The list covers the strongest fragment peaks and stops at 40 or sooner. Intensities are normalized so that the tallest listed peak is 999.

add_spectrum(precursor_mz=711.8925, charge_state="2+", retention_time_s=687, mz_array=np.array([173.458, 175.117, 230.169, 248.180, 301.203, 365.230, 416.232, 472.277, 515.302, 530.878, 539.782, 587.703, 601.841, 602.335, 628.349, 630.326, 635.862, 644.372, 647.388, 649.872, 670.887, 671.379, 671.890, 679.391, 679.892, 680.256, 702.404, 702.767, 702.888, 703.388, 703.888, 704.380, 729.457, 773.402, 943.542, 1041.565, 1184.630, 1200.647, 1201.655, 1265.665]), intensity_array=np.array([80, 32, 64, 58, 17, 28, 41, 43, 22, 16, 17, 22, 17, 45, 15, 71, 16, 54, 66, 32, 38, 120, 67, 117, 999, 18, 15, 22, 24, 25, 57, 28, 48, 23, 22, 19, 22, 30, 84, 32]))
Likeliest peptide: [TMT6plex]-ADVDM[Oxidation]NK[TMT6plex]R
Confidence: highly likely, 90%
Formula: C53[13C]8H105N15[15N]2O19S
Matched intensity: 55%
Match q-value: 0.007
Order not shown by the fragments: M5-K7
Identified fragments:
y1	175.117
b1	301.203
b2	416.232
b3	515.302
b4	630.326
y4-64	729.457
y6-64	943.542
a4	602.335
precursor-64^2+	679.892
precursor-18^2+	702.888
precursor-17^2+	703.388
tag ion	230.169

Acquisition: Sample from Arabidopsis thaliana. Conditions of this sample: material: seedling. Cleavage enzyme: trypsin. Precursors were fragmented using HCD; instrument: Q Exactive.